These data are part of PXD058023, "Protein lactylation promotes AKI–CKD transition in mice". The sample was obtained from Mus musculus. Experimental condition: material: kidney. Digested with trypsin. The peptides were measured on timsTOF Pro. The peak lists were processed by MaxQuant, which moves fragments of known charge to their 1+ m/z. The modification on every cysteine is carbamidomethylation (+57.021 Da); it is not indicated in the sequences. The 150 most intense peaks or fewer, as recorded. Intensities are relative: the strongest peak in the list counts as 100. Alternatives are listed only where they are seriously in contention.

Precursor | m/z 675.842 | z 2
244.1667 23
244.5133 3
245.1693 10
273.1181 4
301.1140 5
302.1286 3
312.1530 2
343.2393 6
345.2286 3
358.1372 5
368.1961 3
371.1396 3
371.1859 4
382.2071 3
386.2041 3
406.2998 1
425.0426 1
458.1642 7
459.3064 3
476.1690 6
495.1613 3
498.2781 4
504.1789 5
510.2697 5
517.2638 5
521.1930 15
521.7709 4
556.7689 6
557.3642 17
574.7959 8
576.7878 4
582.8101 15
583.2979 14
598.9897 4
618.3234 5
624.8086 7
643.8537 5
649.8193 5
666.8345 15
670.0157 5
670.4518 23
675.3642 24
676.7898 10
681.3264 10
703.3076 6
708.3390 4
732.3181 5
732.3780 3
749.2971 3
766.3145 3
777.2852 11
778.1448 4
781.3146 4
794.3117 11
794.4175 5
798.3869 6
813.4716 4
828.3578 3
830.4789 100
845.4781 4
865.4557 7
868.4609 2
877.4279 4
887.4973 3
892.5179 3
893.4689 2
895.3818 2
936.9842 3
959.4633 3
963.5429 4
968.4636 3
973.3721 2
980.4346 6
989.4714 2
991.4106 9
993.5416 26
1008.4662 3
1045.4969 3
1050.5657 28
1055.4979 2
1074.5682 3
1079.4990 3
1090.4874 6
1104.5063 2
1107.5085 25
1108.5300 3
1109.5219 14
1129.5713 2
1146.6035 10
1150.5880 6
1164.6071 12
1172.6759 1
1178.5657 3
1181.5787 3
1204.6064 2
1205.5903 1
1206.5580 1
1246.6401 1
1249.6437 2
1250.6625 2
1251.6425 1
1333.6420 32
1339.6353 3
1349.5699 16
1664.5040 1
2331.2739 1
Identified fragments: 244.1667 y2, 273.1181 a3, 301.1140 b3, 343.2393 y3, 358.1372 b4, 495.1613 int(NGYC), 504.1789 b5-NH3, 517.2638 y8-NH3++, 521.1930 b5, 557.3642 y4, 582.8101 y9++, 618.3234 y10++, 666.8345 prec-H2O++, 670.4518 y5, 766.3145 a7, 777.2852 b7-NH3, 794.3117 b7, 830.4789 y6, 991.4106 b8-NH3, 993.5416 y7, 1050.5657 y8, 1090.4874 b9-NH3, 1107.5085 b9, 1164.6071 y9
Leading candidate: DANGYCIK(+86.04)VPK, probability 0.90
Formula: C59H95N15O19S; Intensity explained: 50%; Bond coverage: 9 of 10; Species: Mus musculus